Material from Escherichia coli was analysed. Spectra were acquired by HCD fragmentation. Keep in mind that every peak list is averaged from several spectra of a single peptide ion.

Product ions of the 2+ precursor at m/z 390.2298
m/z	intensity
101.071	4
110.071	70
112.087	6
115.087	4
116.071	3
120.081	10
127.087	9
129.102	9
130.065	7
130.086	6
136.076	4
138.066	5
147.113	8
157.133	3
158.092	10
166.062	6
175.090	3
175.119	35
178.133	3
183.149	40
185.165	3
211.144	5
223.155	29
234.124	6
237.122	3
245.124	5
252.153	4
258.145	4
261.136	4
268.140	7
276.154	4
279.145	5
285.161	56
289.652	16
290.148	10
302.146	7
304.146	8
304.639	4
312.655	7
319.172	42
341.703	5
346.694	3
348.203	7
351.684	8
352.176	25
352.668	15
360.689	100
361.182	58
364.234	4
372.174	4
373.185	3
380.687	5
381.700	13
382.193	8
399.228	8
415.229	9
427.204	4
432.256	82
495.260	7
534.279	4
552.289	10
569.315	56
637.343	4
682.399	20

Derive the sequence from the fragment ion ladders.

With m/z 390.2298 and charge 2+, the precursor has a neutral mass of 778.445 Da.

y-ion ladder, read starting at the C-terminus, from H2O plus a proton (19.018):
y1 175.119: +156.101 = R
y3 319.172: +144.053 = perhaps G + S (order unknown)
y4 432.256: +113.084 = L/I
y5 569.315: +137.059 = H
y6 682.399: +113.084 = L/I
Final y -> MH+: 97.05 = P

b series, read from the N-terminus, starting from a proton (1.007):
b2 211.144: +210.137 = perhaps L/I + P (order unknown)
b3 348.203: +137.059 = H

Putting the steps together: PLHL{144.053}R. This is not a full sequence. L = Leu or Ile.

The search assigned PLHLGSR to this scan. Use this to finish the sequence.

144.053 Da is GS, whose residues add up to 144.053.
The whole peptide comes to 778.445 Da, against 778.445 measured.

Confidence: 0.98
Explained peaks: 110.071 -> H immonium, 112.087 -> R-NH3 immonium, 158.092 -> y1-NH3, 175.119 -> y1, 183.149 -> a2, 211.144 -> b2, 245.124 -> y2-NH3, 258.145 -> int(LGS), 276.154 -> y5-H2O 2+, 285.161 -> y5 2+, 302.146 -> y3-NH3, 319.172 -> y3, 341.703 -> y6 2+, 348.203 -> b3, 364.234 -> int(LHL), 415.229 -> y4-NH3, 432.256 -> y4, 552.289 -> y5-NH3, 569.315 -> y5, 682.399 -> y6